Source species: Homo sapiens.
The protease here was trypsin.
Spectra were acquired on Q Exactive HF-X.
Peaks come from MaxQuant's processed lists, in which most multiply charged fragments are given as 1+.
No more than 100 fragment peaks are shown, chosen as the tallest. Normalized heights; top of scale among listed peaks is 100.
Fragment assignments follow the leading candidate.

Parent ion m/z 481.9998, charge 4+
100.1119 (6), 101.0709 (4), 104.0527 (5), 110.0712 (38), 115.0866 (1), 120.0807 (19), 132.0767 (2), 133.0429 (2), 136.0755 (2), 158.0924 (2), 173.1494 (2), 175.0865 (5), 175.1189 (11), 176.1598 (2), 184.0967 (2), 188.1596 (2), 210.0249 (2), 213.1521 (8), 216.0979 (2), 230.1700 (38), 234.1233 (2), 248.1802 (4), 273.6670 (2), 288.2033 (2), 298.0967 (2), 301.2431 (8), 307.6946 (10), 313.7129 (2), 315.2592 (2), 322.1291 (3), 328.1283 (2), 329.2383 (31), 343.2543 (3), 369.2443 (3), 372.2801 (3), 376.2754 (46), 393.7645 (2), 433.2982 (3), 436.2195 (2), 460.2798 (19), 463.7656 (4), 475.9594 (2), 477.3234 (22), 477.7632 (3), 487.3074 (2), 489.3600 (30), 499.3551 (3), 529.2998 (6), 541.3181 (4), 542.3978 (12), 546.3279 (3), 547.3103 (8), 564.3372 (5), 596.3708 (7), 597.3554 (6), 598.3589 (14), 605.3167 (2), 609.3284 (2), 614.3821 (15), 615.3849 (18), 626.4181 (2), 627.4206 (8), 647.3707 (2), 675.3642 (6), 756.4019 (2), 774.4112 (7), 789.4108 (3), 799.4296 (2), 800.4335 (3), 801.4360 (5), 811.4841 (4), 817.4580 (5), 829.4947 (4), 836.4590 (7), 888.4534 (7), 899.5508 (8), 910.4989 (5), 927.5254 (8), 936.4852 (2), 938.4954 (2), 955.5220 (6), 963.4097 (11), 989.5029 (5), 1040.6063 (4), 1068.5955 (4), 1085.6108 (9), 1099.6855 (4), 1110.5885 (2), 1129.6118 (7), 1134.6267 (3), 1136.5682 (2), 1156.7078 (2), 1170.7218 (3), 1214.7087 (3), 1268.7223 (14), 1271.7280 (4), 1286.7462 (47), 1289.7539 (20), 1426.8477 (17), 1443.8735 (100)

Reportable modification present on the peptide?
Yes, the peptide has a TMT 6/10/11-plex tag on the N-terminus, carbamidomethylation on C9 and a TMT 6/10/11-plex tag on K12.

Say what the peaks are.
101.0709,imm(Q)
104.0527,imm(M)
110.0712,imm(H)
120.0807,imm(F)
133.0429,imm(C(cam))
230.1700,intact tag
301.2431,a(1)
307.6946,y(3)++
329.2383,b(1)
376.2754,y(1)
436.2195,y(5)-NH3++
460.2798,b(2)
477.3234,y(2)
529.2998,b(3)-H2O
547.3103,b(3)
596.3708,y(3)-H2O
597.3554,y(3)-NH3
614.3821,y(3)
647.3707,a(4)
675.3642,b(4)
756.4019,y(4)-H2O
774.4112,y(4)
789.4108,b(5)
888.4534,y(5)
936.4852,b(6)
989.5029,y(6)
1136.5682,y(7)

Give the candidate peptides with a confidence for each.
[TMT6plex]-VMSQNFTNC[Carbamidomethyl]HTK[TMT6plex]
Reliability: near certain, 99%